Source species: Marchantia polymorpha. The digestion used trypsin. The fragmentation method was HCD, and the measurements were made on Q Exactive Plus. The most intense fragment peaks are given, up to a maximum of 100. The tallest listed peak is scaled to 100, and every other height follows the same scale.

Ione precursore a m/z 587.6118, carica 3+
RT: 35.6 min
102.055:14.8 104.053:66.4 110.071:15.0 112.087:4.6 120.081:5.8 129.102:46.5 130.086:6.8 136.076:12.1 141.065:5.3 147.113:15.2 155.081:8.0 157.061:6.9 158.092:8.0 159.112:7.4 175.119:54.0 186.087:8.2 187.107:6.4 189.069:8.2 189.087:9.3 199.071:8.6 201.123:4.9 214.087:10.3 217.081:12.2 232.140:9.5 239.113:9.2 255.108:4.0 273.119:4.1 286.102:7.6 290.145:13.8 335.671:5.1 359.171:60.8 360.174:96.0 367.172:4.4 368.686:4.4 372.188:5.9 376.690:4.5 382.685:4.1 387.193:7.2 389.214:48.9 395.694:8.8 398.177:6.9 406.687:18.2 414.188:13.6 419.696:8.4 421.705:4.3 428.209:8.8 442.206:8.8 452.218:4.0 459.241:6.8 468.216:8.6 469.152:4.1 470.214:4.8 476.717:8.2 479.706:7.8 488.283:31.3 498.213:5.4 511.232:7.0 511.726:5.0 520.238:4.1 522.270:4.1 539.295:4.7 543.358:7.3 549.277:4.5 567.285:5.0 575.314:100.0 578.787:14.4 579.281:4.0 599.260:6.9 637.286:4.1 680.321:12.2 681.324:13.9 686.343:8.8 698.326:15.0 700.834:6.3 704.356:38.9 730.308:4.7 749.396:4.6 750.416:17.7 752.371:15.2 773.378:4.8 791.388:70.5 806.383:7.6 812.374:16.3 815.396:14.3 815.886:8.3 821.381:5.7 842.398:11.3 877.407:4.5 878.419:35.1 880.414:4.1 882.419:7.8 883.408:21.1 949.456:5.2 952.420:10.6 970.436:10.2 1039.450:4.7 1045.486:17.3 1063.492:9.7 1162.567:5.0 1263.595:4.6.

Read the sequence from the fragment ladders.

Charge 3+ and m/z 587.6118 put the neutral mass of the precursor at 1759.814 Da.

Starting from water plus a proton (19.018), the y series reads from the C-terminus:
y1 175.119: +156.101 = R
y2 290.145: +115.026 = D
y3 389.214: +99.069 = V
y4 488.283: +99.069 = V
y5 575.314: +87.031 = S
y6 704.356: +129.042 = E
y7 791.388: +87.032 = S
y8 878.419: +87.031 = S
y9 949.456: +71.037 = A
y10 1063.492: +114.036 = N
y11 1162.567: +99.075 = V
Mass difference, last y ion to MH+: 598.25 = residues left unassigned

The b-ion series, read from the N-terminus, with a start of 1.007 (one proton):
b2 189.069: +188.062 = possibly G + M, or S + T
b(n) 498.213: +309.144 = residues left unassigned
b(n) 599.260: +101.047 = T
b(n) 698.326: +99.066 = V
b(n) 812.374: +114.048 = N
b(n) 883.408: +71.034 = A
b(n) 970.436: +87.028 = S

What the steps support is {188.062}{309.144}TVNASSESVVDR; they leave the rest open.

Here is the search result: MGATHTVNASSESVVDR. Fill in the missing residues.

MG weighs 188.062, for the gap of 188.062.
ATH weighs 309.144, for the gap of 309.144.
Calculated mass 1759.816 Da; observed 1759.814 Da.

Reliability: very strong
Peak labels: y1 175.119, y2 290.145, y3 389.214, y4 488.283, y5 575.314, y6 704.356, y7 791.388, y8 878.419, y9 949.456, y10 1063.492, y11 1162.567, y13 2+ 700.834, y16 2+ 815.396, b2 189.069, b5 498.213, b6 599.260, b7 698.326, b8 812.374, b8 2+ 406.687, b9 883.408, b9 2+ 442.206, b10 970.436, y1-NH3 158.092, y2-NH3 273.119, y3-NH3 372.188, y6-H2O 686.343, y7-H2O 773.378, y7-H2O 2+ 387.193, y10-H2O 1045.486, y16-H2O 2+ 806.383, b7-H2O 680.321, b8-NH3 2+ 398.177, b10-H2O 952.420, b10-H2O 2+ 476.717, b11-H2O 1039.450, b11-H2O 2+ 520.238, a5 470.214, int SV-CO 159.112, int NA 186.087, int SV 187.107, int SE-CO 189.087, int SE-H2O 199.071, int TV 201.123, int SE 217.081, int TH 239.113, int GATH 367.172, imm. E 102.055, imm. M 104.053, imm. H 110.071, imm. R-NH3 112.087